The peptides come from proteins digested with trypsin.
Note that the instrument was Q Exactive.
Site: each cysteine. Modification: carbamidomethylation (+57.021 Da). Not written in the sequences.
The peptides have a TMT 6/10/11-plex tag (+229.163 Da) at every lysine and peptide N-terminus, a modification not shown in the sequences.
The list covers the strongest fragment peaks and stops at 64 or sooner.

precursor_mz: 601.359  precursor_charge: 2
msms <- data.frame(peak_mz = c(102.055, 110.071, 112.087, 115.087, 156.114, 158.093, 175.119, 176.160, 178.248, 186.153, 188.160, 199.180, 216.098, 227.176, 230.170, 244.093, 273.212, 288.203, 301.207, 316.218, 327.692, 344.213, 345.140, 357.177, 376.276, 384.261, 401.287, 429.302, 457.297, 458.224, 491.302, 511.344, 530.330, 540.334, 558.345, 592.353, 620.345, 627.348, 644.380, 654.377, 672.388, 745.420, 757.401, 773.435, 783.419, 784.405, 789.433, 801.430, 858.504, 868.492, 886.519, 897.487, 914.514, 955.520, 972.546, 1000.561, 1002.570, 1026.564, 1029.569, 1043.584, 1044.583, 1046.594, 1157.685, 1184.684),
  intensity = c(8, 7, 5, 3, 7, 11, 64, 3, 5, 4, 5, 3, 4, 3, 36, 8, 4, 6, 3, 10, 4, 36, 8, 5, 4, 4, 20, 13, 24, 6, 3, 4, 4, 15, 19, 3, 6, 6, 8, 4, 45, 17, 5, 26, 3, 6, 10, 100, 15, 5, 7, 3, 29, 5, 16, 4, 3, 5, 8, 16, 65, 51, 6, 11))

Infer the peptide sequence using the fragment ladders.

Neutral mass 1200.703 Da (precursor m/z 601.359, 2+).

With water plus a proton (19.018) as the starting point, the y ladder from the C-terminus reads:
y1 175.119: +156.101 = R
y2 288.203: +113.084 = L/I
y3 401.287: +113.084 = L/I
y4 530.330: +129.043 = E
y6 745.420: +215.090 = a gap consistent with N + T, or Q + S
y7 858.504: +113.084 = L/I
Step from the last y ion to MH+: 343.21 = N with the terminal +229.16

From the N-terminus, the b series, with one proton (1.007) as its origin:
b1 344.213: +343.206 = N with the terminal +229.16
b2 457.297: +113.084 = L/I
b3 558.345: +101.048 = T
b4 672.388: +114.043 = N
b5 801.430: +129.042 = E
b6 914.514: +113.084 = L/I
Last b -> MH+ - H2O (whole peptide): 269.19 = a gap consistent with L/I + R

The assignment is NITNELLR, and calculation gives its mass as 1200.703 Da. Note that the steps do not separate L from I.

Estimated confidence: 0.99
Annotated peaks:
  102.055 imm E
  112.087 imm R-NH3
  158.093 y(1)-NH3
  175.119 y(1)
  199.180 internal-LL-CO
  216.098 internal-TN
  227.176 internal-LL
  230.170 intact tag
  244.093 internal-NE
  288.203 y(2)
  316.218 a(1)
  344.213 b(1)
  345.140 internal-TNE
  357.177 internal-NEL
  384.261 y(3)-NH3
  401.287 y(3)
  429.302 a(2)
  457.297 b(2)
  458.224 internal-ITNE
  530.330 y(4)
  540.334 b(3)-H2O
  558.345 b(3)
  592.353 parent-H2O^2+
  627.348 y(5)-NH3
  654.377 b(4)-H2O
  672.388 b(4)
  745.420 y(6)
  773.435 a(5)
  783.419 b(5)-H2O
  784.405 b(5)-NH3
  801.430 b(5)
  858.504 y(7)
  886.519 a(6)
  897.487 b(6)-NH3
  914.514 b(6)